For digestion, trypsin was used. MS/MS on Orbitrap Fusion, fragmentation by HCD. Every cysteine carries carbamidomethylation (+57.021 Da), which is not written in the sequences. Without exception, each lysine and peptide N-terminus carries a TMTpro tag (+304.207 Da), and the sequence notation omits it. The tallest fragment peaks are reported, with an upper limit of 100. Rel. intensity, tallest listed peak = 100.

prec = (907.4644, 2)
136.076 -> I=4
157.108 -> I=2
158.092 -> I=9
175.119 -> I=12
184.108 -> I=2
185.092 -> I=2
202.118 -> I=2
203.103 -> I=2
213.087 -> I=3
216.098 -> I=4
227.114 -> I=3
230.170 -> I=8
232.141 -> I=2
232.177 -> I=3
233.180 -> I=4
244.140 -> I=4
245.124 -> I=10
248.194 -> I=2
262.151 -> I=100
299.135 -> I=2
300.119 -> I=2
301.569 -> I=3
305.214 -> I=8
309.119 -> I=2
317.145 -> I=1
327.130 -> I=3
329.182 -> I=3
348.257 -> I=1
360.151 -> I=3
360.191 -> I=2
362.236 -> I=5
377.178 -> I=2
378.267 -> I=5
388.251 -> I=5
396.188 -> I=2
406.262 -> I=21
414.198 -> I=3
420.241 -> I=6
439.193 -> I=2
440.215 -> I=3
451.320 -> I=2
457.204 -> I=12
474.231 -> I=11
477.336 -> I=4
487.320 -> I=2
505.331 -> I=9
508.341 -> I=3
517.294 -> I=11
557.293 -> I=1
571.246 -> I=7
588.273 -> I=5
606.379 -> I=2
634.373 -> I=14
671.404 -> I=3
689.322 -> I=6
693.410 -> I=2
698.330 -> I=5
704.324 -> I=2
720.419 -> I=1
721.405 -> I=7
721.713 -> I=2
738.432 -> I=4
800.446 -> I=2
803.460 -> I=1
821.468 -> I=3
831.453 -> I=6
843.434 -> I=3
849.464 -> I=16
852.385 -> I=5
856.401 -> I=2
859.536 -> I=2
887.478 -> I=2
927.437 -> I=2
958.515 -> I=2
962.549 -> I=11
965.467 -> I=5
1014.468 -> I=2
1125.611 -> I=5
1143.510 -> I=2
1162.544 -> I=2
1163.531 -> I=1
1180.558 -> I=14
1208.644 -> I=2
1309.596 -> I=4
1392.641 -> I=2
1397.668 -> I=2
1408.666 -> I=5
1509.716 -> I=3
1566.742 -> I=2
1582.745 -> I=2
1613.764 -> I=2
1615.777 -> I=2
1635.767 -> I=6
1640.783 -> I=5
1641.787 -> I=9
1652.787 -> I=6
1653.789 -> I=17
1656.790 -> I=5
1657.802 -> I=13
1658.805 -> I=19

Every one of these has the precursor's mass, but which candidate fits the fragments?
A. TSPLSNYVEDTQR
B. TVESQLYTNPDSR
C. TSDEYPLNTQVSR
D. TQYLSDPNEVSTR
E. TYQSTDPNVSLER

Option B: TVESQLYTNPDSR. Ion matches (b and y): 3 for A, 18 for B, 4 for C, 3 for D and 4 for E.

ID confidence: 99%
Fragment matches:
y2 262.151
b1 406.262
b5 849.464
y10 1180.558
b3 634.373
y4-NH3 457.204
y1 175.119
y4 474.231
b6 962.549
y2-NH3 245.124
b2 505.331
y1-NH3 158.092
cleaved tag 305.214
b4 721.405
y5-NH3 571.246
b5-H2O 831.453
y6 689.322
y7 852.385
b7 1125.611
a1 378.267
y8 965.467
y5 588.273
y12 1408.666
imm Y 136.076
internal-SQ 216.098
y11 1309.596
a2 477.336
y2-H2O 244.140
internal-PD 213.087
y3-NH3 360.151
internal-NPD 327.130
internal-SQL 329.182
a5 821.468
internal-PD-CO 185.092
internal-PDS 300.119
a3 606.379
y10-H2O 1162.544
b2-H2O 487.320
b8-H2O 1208.644
a4 693.410
y1-H2O 157.108
y3 377.178
y10-NH3 1163.531